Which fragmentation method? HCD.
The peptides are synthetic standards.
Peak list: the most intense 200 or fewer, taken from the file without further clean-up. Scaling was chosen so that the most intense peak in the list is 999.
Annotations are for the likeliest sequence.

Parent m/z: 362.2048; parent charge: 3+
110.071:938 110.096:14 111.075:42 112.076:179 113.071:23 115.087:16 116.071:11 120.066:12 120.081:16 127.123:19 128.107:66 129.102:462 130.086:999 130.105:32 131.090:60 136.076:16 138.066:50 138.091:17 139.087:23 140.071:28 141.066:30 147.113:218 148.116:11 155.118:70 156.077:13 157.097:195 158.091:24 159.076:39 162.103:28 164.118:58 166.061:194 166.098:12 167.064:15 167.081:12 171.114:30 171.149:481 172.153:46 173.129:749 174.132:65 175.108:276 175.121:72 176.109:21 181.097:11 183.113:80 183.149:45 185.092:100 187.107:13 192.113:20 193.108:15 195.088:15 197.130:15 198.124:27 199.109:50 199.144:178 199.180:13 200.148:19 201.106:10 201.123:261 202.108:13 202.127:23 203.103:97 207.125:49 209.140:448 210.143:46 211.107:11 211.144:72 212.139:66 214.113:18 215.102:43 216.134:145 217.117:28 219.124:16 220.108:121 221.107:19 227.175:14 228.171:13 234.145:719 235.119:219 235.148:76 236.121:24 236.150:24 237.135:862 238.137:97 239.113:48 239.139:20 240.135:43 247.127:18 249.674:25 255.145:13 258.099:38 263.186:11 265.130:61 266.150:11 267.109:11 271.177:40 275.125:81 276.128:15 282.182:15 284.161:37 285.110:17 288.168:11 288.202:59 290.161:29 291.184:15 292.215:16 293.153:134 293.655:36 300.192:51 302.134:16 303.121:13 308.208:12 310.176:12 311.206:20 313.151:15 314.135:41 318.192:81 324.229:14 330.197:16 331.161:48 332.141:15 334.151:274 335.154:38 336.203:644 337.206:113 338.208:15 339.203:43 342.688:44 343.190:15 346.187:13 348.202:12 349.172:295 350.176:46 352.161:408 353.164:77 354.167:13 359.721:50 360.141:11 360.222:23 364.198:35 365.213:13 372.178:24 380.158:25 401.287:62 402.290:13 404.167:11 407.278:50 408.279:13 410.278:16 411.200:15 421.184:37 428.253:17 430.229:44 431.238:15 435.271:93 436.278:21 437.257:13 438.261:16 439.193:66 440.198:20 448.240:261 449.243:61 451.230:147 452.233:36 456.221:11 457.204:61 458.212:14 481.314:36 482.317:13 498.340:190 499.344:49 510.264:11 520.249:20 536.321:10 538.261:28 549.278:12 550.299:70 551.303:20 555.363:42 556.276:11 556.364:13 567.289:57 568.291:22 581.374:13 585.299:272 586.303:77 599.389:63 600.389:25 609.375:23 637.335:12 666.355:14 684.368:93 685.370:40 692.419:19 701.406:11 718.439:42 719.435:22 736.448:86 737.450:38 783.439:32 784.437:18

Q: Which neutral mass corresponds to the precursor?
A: The m/z less the proton mass (1.00728), all multiplied by 3, is 1083.593 Da.

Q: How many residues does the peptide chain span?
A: 10 residues long.

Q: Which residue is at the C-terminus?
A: Lysine, K.

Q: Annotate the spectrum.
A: 130.086 (y1-NH3), 110.071 (imm. H), 234.145 (y2), 336.203 (int(VVH)), 129.102 (y1-H2O), 352.161 (int(HVD)), 349.172 (y3), 175.108 (a2), 585.299 (y5), 448.240 (y4), 147.113 (y1), 451.230 (int(VHVD)), 216.134 (y2-H2O), 293.153 (y5^2), 337.206 (int(VVH) 13C), 185.092 (b2-H2O), 203.103 (b2), 435.271 (int(VVVH)), 684.368 (y6), 586.303 (y5 13C), 353.164 (int(HVD) 13C), 235.148 (y2 13C), 439.193 (int(HVDS)), 449.243 (y4 13C), 131.090 (y1-NH3 13C), 567.289 (y5-H2O), 300.192 (int(TVV)), 331.161 (y3-H2O), 350.176 (y3 13C), 430.229 (y4-H2O), 342.688 (y6^2), 111.075 (imm. H 13C), 685.370 (y6 13C), 284.161 (b3-H2O), 293.655 (y5^2 13C), 452.233 (int(VHVD) 13C), 130.105 (y1-H2O 13C), 783.439 (y7), 217.117 (y2-NH3), 236.150 (y2 13C2), 568.291 (y5-H2O 13C), 436.278 (int(VVVH) 13C), 176.109 (a2 13C), 440.198 (int(HVDS) 13C), 784.437 (y7 13C), 302.134 (int(VDS)), 343.190 (y6^2 13C), 338.208 (int(VVH) 13C2), 282.182 (int(TVV-H2O)), 666.355 (y6-H2O), 354.167 (int(HVD) 13C2), 148.116 (y1 13C)

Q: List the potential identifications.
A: TTVVVHVDSK
Estimated probability: 0.99
Also possible: n/a

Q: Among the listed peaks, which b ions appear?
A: b2.

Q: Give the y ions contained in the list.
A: y1, y2, y3, y4, y5, y6 and y7.

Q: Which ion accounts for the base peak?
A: m/z 130.086 is assigned as y1-NH3, that is, the last residue (K), charge 1+ after loss of ammonia.